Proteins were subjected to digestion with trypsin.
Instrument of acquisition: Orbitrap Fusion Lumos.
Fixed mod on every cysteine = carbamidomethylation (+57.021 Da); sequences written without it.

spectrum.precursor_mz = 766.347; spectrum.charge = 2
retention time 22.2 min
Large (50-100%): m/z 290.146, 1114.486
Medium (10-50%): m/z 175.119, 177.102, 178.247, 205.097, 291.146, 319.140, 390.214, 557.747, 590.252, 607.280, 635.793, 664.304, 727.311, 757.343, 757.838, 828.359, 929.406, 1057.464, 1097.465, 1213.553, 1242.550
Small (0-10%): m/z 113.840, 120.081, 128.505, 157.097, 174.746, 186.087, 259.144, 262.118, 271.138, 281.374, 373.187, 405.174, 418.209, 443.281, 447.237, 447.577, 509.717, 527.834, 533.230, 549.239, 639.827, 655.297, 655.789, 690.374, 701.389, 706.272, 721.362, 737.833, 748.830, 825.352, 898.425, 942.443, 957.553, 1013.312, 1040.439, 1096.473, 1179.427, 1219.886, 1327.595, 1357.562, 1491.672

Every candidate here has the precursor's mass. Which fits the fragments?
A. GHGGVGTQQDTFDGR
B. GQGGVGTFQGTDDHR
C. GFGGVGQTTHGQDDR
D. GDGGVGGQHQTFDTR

Candidate C, GFGGVGQTTHGQDDR.

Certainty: firm
Matched peaks: 1114.486 = y10; 290.146 = y2; 929.406 = y8; 590.252 = y5; 664.304 = y13(2+); 727.311 = y6; 557.747 = y10(2+); 828.359 = y7; 390.214 = a5; 175.119 = y1; 757.838 = p-17(2+); 319.140 = b4; 177.102 = a2; 635.793 = y12(2+); 1242.550 = b13; 757.343 = p-18(2+); 1057.464 = y9; 1097.465 = y10-17; 1213.553 = y11; 291.146 = a4; 607.280 = y11(2+); 205.097 = b2; 942.443 = b10; 418.209 = b5; 655.789 = y13-17(2+); 1327.595 = y13; 1096.473 = y10-18; 737.833 = y14(2+); 655.297 = y13-18(2+); 549.239 = y10-17(2+); 262.118 = b3; 1040.439 = y9-17; 120.081 = imm(F); 533.230 = y4; 405.174 = y3; 271.138 = GGVG internal; 157.097 = GV internal; 186.087 = GQ internal